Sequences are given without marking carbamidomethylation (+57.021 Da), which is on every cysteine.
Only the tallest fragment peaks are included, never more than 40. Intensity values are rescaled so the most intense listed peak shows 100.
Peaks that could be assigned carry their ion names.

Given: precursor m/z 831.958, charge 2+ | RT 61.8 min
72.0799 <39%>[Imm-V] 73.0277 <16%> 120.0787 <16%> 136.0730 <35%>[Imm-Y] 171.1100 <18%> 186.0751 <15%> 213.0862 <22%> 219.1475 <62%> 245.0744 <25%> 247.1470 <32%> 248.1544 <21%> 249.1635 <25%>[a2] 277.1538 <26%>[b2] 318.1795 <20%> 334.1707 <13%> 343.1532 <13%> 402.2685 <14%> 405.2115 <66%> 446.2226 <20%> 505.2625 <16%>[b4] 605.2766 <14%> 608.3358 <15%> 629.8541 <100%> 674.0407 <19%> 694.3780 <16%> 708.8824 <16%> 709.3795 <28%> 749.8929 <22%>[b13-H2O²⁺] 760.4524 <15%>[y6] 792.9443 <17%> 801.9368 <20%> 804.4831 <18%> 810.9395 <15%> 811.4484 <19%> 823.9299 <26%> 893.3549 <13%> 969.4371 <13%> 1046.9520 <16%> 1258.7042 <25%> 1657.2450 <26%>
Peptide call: YIVENANVVETIK[Carbamyl]K (very low); YIVENANVVETIKK[Carbamyl] (very low)

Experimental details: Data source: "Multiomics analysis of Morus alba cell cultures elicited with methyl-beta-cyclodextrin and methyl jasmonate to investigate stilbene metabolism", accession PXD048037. Sample source (organism): Morus alba. Sample conditions: material: suspension culture cells; extract: total protein, phenol extraction, tryptic digest. Protease used: trypsin. Instrument and fragmentation method: 6550 iFunnel Q-TOF LC/MS, CID.